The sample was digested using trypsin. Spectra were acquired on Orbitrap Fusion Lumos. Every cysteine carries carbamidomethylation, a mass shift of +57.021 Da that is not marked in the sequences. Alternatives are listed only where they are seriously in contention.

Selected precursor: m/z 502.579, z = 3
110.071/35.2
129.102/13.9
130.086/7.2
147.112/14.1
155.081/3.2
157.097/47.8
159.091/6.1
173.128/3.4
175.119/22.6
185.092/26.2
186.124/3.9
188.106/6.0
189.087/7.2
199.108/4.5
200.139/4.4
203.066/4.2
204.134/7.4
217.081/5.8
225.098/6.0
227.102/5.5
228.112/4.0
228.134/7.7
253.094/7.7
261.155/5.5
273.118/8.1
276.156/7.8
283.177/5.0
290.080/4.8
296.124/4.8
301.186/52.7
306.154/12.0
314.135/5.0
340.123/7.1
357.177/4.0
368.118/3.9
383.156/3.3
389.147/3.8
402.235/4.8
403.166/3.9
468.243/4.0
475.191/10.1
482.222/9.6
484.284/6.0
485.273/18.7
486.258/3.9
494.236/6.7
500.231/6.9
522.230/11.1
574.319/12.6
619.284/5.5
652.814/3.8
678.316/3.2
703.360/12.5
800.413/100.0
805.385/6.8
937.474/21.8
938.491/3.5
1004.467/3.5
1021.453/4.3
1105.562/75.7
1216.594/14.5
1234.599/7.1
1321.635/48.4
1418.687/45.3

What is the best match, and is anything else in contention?
  SPSEPAHPEATTPGK, 99%

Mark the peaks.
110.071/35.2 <H immonium>
129.102/13.9 <y1-H2O>
130.086/7.2 <y1-NH3>
147.112/14.1 <y1>
155.081/3.2 <internal-PG>
157.097/47.8 <a2>
159.091/6.1 <?>
173.128/3.4 <?>
175.119/22.6 <?>
185.092/26.2 <b2>
186.124/3.9 <y2-H2O>
188.106/6.0 <?>
189.087/7.2 <internal-SE-CO>
199.108/4.5 <internal-TP>
200.139/4.4 <?>
203.066/4.2 <?>
204.134/7.4 <y2>
217.081/5.8 <internal-SE>
225.098/6.0 <?>
227.102/5.5 <internal-EP>
228.112/4.0 <?>
228.134/7.7 <?>
253.094/7.7 <?>
261.155/5.5 <?>
273.118/8.1 <?>
276.156/7.8 <?>
283.177/5.0 <y3-H2O>
290.080/4.8 <?>
296.124/4.8 <internal-PSE-H2O>
301.186/52.7 <y3>
306.154/12.0 <internal-PAH>
314.135/5.0 <internal-PSE>
340.123/7.1 <?>
357.177/4.0 <internal-TTPG>
368.118/3.9 <?>
383.156/3.3 <b4-H2O>
389.147/3.8 <?>
402.235/4.8 <y4>
403.166/3.9 <?>
468.243/4.0 <?>
475.191/10.1 <?>
482.222/9.6 <internal-PSEPA>
484.284/6.0 <?>
485.273/18.7 <y5-H2O>
486.258/3.9 <y5-NH3>
494.236/6.7 <?>
500.231/6.9 <internal-PEATT>
522.230/11.1 <?>
574.319/12.6 <y6>
619.284/5.5 <internal-PSEPAH>
652.814/3.8 <y13-NH3^2>
678.316/3.2 <?>
703.360/12.5 <y7>
800.413/100.0 <y8>
805.385/6.8 <?>
937.474/21.8 <y9>
938.491/3.5 <?>
1004.467/3.5 <?>
1021.453/4.3 <?>
1105.562/75.7 <y11>
1216.594/14.5 <y12-H2O>
1234.599/7.1 <y12>
1321.635/48.4 <y13>
1418.687/45.3 <y14>

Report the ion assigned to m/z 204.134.
The identity of the m/z 204.134 peak is y2: the last 2 residues (GK), charge 1+.

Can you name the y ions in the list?
y1, y2, y3, y4, y6, y7, y8, y9, y11, y12, y13 and y14.